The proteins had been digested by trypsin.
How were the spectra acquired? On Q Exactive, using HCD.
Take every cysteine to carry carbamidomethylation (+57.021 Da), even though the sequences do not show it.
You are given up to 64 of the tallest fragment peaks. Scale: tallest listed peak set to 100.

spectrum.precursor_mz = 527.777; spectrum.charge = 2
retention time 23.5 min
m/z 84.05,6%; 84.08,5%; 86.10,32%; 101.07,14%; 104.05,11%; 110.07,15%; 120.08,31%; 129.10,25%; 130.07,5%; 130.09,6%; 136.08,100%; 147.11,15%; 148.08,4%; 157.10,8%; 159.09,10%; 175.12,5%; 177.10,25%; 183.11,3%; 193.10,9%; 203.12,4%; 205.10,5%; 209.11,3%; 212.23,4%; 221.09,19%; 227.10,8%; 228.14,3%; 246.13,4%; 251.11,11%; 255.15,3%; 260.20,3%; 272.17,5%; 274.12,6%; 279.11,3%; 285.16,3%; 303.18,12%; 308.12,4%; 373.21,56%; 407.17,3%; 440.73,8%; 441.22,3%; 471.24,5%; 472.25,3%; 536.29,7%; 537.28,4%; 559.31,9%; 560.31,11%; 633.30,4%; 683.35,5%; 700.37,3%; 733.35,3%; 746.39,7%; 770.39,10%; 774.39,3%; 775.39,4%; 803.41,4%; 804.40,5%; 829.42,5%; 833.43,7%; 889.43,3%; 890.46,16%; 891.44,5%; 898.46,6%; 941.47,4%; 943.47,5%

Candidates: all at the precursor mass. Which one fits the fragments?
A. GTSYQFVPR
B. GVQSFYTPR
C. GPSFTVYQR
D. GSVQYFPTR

Candidate B, GVQSFYTPR. Ion matches (b and y): 2 for A, 9 for B, 2 for C and 3 for D.

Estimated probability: 0.99
Fragment assignments: imm(Y) (136.08), y3 (373.21), imm(F) (120.08), a2 (129.10), imm(Q) (101.07), y6 (770.39), y7-H2O²⁺ (440.73), b2 (157.10), y4 (536.29), y7 (898.46), imm(Q-NH3) (84.05), y5 (683.35), y1 (175.12), y2 (272.17), y7-NH3²⁺ (441.22), b3 (285.16), VQ internal (228.14), y2-NH3 (255.15)